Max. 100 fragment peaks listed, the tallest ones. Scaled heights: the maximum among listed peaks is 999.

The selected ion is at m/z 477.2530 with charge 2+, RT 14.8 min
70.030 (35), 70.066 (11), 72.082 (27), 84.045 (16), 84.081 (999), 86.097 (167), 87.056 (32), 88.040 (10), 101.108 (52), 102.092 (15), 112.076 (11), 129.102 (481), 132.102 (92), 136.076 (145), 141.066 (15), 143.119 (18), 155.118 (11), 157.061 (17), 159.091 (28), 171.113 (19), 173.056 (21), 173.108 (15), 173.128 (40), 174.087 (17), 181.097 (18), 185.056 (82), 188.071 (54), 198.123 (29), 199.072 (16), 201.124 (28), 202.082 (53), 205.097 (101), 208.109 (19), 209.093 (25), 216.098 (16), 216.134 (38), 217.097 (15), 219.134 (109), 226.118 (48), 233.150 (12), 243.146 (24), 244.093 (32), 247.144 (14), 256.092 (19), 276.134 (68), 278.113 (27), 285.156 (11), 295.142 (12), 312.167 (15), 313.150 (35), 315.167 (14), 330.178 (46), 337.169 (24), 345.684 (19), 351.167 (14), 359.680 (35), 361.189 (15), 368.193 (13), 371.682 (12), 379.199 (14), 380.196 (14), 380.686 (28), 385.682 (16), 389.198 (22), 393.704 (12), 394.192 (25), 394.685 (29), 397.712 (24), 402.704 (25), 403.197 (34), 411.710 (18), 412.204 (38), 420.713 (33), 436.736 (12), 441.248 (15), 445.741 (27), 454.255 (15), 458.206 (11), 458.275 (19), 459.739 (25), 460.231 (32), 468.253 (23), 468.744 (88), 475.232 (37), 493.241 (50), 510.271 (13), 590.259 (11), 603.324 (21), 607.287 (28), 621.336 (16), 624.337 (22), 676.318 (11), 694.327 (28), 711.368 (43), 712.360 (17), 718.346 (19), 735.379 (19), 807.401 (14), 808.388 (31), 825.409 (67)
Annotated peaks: 132.102 is y1 +L, 219.134 is y2 +S, 624.337 is y5 +KYN, 711.368 is y6 +S, 825.409 is y7 +N, 243.146 is b2 +KN, 330.178 is b3 +S, 458.275 is b4 +K, 621.336 is b5 +Y, 735.379 is b6 +N, 368.193 is b6 2+, 411.710 is b7 2+ +S, 201.124 is y2-H2O, 315.167 is y3-H2O, 807.401 is y7-H2O, 808.388 is y7-NH3, 226.118 is b2-NH3, 312.167 is b3-H2O, 313.150 is b3-NH3, 441.248 is b4-NH3, 603.324 is b5-H2O, 718.346 is b6-NH3, 359.680 is b6-NH3 2+, 402.704 is b7-H2O 2+, 403.197 is b7-NH3 2+, 101.108 is a1, 468.253 is precursor-H2O 2+, 468.744 is precursor-NH3 2+, 361.189 is SKY-H2O internal, 379.199 is SKY internal, 493.241 is NSKY internal, 84.081 is K-NH3 immonium, 86.097 is L/I immonium, 87.056 is N immonium, 136.076 is Y immonium
Suggested sequence: KNSKYNSL
ID confidence: 90%
Formula: C41H68N12O14 | Bonds covered: 7 of 7 | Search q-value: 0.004 | Source protein: Chymotrypsinogen A (P00766) | Residues: 90-97 | Protein's organism: Bos taurus | Neutral mass: 952.491 Da

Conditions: Sample organism: Mus musculus. Conditions of this sample: strain: Sf9 cells; material: purified protein from culture medium (gel band); genotype: expression of mouse Gm11437-FLAG-His; extract: in-gel digestion. enzyme=chymotrypsin. The mass spectrometer was Q Exactive.